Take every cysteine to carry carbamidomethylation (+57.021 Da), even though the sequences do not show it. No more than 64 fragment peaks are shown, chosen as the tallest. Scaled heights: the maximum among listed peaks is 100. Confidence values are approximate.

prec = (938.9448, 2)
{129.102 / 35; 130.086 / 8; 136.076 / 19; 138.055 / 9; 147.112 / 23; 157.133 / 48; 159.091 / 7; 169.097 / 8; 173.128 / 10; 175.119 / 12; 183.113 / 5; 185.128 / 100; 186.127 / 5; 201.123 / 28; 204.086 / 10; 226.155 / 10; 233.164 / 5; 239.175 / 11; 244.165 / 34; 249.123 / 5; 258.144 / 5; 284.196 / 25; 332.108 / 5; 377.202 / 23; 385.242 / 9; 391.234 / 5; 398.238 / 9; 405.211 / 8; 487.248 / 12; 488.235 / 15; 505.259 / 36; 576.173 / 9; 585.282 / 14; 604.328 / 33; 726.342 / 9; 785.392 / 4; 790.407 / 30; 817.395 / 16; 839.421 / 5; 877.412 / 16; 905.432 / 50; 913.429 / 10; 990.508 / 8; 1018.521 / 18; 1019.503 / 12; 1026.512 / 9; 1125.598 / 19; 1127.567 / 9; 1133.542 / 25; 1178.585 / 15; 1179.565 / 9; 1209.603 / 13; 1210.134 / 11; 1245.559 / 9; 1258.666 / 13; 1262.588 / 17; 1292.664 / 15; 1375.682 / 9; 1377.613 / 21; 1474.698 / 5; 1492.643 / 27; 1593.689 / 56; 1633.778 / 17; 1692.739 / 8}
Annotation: 147.11 -> y1 +K, 377.20 -> y3 +TE, 505.26 -> y4 +Q, 604.33 -> y5 +V, 790.41 -> y6 +W, 905.43 -> y7 +D, 1018.52 -> y8 +I, 1133.54 -> y9 +D, 1262.59 -> y10 +E, 1377.61 -> y11 +D, 1492.64 -> y12 +D, 1593.69 -> y13 +T, 185.13 -> b2 +AL, 284.20 -> b3 +V, 385.24 -> b4 +T, 129.10 -> y1-H2O, 130.09 -> y1-NH3, 258.14 -> y2-H2O, 487.25 -> y4-H2O, 488.24 -> y4-NH3, 1245.56 -> y10-NH3, 157.13 -> a2, 173.13 -> int VT-CO, 183.11 -> int VT-H2O, 201.12 -> int VT, 332.11 -> int TDD, 159.09 -> W immonium
Candidate sequences:
  ALVTDDEDIDWVQTEK - confident, 99%
Mods: none; Molecular formula: C81H125N19O32; Calculated mass: 1875.8738 Da; Error: +0.7 ppm; Bonds covered: 13 of 15; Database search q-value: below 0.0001; Residues the ladder does not order: A1-L2, T14-E15

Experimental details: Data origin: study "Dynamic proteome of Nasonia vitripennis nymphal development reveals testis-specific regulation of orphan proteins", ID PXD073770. Species: Nasonia vitripennis. Digestion enzyme: trypsin. Instrument of acquisition: Q Exactive HF.